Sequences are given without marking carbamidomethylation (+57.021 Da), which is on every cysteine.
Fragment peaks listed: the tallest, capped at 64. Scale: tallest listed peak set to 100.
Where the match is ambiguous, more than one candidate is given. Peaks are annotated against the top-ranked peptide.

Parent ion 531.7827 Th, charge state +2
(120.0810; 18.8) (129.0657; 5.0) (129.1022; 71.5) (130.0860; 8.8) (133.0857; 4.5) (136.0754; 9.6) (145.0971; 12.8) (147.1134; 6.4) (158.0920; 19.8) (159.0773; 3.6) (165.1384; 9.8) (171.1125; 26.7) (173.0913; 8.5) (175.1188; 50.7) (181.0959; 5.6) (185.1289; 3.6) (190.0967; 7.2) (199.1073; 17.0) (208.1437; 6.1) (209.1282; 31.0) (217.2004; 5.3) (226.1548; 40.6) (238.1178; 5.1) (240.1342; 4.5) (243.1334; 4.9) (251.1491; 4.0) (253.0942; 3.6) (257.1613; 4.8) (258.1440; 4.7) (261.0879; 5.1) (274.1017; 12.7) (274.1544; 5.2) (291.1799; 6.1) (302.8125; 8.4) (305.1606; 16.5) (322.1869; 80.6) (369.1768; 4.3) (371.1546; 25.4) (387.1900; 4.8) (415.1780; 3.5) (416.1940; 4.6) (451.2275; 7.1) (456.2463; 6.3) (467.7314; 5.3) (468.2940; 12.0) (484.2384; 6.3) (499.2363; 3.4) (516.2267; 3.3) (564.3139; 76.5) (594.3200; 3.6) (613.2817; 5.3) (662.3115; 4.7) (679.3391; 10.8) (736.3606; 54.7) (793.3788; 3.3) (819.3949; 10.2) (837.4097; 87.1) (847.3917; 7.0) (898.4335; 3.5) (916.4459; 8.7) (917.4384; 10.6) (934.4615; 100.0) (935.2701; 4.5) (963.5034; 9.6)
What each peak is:
* 175.12 = y1
* 322.19 = y2
* 451.23 = y3
* 564.31 = y4
* 679.34 = y5
* 736.36 = y6
* 837.41 = y7
* 934.46 = y8
* 467.73 = y8(2+)
* 226.15 = b2
* 158.09 = y1-17
* 305.16 = y2-17
* 662.31 = y5-17
* 819.39 = y7-18
* 916.45 = y8-18
* 917.44 = y8-17
* 208.14 = b2-18
* 209.13 = b2-17
* 594.32 = b6-18
* 159.08 = int TG
* 171.11 = int PT-28
* 181.10 = int PT-18
* 199.11 = int PT
* 243.13 = int IE
* 274.10 = int TGD
* 371.15 = int PTGD
* 387.19 = int TGDI
* 484.24 = int PTGDI
* 613.28 = int PTGDIE
* 120.08 = imm. F
Assignment: KPTGDIEFR (99%)
PTMs: none
Monoisotopic mass: 1061.5506 Da
Precursor error: +0.3 ppm
Share of listed intensity explained: 74%
Backbone bonds with an ion: 8 of 8
Organism: Proteus mirabilis
Neutral mass: 1061.551 Da
Stretches of unproven order: none

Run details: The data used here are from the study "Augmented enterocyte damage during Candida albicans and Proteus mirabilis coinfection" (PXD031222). The study covers Candida albicans and Proteus mirabilis HI4320. Sample details: strain: HI4320; medium: KBM cell culture medium; treatment: none (unconditioned medium); time: 5 h. Enzyme used for proteolysis: trypsin. These spectra were measured on Q Exactive HF.